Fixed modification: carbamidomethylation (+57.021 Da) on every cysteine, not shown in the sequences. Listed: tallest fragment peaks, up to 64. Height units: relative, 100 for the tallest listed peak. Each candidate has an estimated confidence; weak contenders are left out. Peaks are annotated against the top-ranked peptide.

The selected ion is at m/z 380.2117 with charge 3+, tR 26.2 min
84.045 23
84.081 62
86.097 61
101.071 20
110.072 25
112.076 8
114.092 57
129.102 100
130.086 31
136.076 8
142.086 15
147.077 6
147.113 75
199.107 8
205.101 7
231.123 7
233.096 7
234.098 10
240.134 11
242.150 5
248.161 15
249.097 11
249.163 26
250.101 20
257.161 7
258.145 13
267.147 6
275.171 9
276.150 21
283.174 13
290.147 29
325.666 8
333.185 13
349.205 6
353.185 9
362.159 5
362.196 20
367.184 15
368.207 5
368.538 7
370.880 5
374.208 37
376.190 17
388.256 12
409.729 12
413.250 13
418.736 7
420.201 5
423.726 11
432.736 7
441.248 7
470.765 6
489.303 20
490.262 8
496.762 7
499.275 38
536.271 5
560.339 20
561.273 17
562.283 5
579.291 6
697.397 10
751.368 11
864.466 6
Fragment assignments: 147.113 -> y1 +K; 275.171 -> y2 +Q; 388.256 -> y3 +L; 489.303 -> y4 +T; 560.339 -> y5 +A; 697.397 -> y6 +H; 349.205 -> y6++; 413.250 -> y7++ +K; 470.765 -> y8++ +D; 499.275 -> y9++ +G; 333.185 -> y9+++; 142.086 -> b1 +[Formyl]-L; 199.107 -> b2 +G; 579.291 -> b5 +DKH; 290.147 -> b5++; 325.666 -> b6++ +A; 751.368 -> b7 +T; 376.190 -> b7++; 432.736 -> b8++ +L; 496.762 -> b9++ +Q; 129.102 -> y1-H2O; 130.086 -> y1-NH3; 257.161 -> y2-H2O; 258.145 -> y2-NH3; 561.273 -> b5-H2O; 367.184 -> b7-H2O++; 423.726 -> b8-H2O++; 114.092 -> a1; 374.208 -> precursor-H2O+++; 242.150 -> internal LQ; 84.045 -> imm Q-NH3; 84.081 -> imm K-NH3; 86.097 -> imm L/I; 101.071 -> imm Q; 110.072 -> imm H
Plausible peptides:
- [Formyl]-LGDKHATLQK, probability 0.85
Modifications: formylation on the N-terminus | Formula: C49H83N15O16 | Monoisotopic mass: 1137.6142 Da | Cleavages seen: 9 of 9 | Species: Homo sapiens | Precursor neutral mass: 1137.613 Da | Residues the ladder does not order: none

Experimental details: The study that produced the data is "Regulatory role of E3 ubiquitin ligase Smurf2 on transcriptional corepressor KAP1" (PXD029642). The sample analysed here came from Homo sapiens. Recorded for this sample: strain: HEK293T; material: cells; genotype: FLAG-KAP1 overexpression. Digestion was done with trypsin. Peptides were fragmented with HCD and the spectra were recorded on Q Exactive.